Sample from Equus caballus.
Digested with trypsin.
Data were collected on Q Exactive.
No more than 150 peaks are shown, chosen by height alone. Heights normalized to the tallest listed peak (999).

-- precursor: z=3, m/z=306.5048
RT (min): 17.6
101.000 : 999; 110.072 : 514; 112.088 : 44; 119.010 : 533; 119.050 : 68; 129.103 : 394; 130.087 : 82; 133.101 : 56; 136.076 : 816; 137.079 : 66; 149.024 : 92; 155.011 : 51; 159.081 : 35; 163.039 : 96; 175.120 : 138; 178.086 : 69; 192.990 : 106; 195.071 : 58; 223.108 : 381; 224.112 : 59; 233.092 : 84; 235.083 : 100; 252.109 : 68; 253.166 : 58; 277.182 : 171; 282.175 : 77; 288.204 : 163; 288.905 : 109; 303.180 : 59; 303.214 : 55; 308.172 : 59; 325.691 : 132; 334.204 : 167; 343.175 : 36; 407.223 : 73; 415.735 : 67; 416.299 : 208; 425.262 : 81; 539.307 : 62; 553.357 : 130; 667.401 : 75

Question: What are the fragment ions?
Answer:
m/z 303.214: y2
m/z 416.299: y3
m/z 553.357: y4
m/z 277.182: y4 2+
m/z 667.401: y5
m/z 334.204: y5 2+
m/z 415.735: y6 2+
m/z 129.103: y1-H2O
m/z 130.087: y1-NH3
m/z 325.691: y5-NH3 2+
m/z 407.223: y6-NH3 2+
m/z 233.092: b2-H2O
m/z 223.108: a2
m/z 252.109: internal NH
m/z 110.072: imm(H)
m/z 112.088: imm(R-NH3)
m/z 136.076: imm(Y)
m/z 137.079: imm(Y) M+1
m/z 224.112: a2 M+1

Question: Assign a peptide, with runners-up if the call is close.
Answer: {"SYNHLRK": "firm"}

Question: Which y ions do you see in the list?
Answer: y2, y3, y4, y5 and y6.

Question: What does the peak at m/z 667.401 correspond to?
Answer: You are looking at y5 at m/z 667.401, which corresponds to the last 5 residues (NHLRK), charge 1+.

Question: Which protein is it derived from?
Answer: Fibromodulin (FMOD, A0A9L0QXV6), residues 231 to 237.